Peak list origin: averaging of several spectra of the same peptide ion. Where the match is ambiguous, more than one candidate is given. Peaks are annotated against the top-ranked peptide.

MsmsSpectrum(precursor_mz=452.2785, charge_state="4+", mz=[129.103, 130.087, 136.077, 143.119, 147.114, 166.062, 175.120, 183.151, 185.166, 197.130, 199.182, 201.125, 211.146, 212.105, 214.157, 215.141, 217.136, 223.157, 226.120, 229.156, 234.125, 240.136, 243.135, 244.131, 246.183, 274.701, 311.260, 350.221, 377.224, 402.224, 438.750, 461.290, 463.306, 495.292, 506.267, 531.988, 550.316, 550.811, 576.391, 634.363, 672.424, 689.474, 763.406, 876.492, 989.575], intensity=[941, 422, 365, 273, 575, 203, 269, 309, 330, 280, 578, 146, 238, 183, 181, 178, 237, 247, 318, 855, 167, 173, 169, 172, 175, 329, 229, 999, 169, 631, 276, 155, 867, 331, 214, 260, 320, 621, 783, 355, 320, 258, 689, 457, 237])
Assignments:
ion	m/z
y1-H2O	129.103
y1-NH3	130.087
y1	147.114
a2	185.166
int. IE-CO	215.141
y2-NH3	229.156
int. IE	243.135
y2	246.183
b3	350.221
y3	377.224
y7(2+)	438.750
b4	463.306
y8(2+)	495.292
y4	506.267
y13(3+)	531.988
y9-H2O(2+)	550.316
y9-NH3(2+)	550.811
b5	576.391
y5	634.363
b6	689.474
y6	763.406
y7	876.492
y8	989.575
Ranked matches:
- VIHILIQLIEKEMVK (99%)
Modifications: none; Formula: C84H148N20O21S; Monoisotopic mass: 1805.0849 Da; Bond coverage: 13 of 14; Taxon: Escherichia coli; Order not fixed by the main ion series: V1-I2

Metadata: The material is from Escherichia coli. The technique used to fragment the peptides was HCD.